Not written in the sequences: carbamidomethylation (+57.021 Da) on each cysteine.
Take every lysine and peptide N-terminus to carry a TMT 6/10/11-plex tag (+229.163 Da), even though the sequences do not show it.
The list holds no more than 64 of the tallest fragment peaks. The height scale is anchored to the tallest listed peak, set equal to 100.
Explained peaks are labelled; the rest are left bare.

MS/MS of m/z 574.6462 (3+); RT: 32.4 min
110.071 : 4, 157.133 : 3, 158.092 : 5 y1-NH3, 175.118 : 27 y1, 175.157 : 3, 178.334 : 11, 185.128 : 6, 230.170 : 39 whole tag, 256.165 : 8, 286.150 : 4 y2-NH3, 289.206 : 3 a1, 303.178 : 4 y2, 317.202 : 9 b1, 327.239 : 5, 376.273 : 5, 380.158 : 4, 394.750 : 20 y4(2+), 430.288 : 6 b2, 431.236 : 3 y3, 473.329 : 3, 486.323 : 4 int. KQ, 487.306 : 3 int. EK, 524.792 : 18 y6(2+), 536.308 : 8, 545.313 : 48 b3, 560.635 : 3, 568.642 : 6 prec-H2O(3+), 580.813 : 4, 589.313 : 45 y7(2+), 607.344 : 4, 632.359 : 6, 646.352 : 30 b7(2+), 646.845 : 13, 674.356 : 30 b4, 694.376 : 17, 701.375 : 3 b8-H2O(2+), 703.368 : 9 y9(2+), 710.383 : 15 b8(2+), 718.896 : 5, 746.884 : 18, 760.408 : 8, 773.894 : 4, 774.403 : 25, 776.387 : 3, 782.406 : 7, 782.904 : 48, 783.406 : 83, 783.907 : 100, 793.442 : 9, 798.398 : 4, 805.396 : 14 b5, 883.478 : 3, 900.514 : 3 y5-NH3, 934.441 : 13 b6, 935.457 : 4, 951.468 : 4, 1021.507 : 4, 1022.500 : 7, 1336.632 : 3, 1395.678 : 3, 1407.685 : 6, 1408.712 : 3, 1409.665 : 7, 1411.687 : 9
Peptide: SLDEMEKQQR
Estimated confidence: 99%
Modified residues: only the fixed ones
Monoisotopic mass: 1720.9184 Da
Precursor error: -0.9 ppm
Backbone bonds with an ion: 9 of 9
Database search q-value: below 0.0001
Measured neutral mass: 1720.917 Da

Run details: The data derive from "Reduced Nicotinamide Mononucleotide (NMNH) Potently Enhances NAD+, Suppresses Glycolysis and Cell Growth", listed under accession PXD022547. The sample is from Homo sapiens. Experimental condition: material: cultured cells. The digesting enzyme was trypsin. MS2 spectra: HCD, acquired on Orbitrap Fusion Lumos.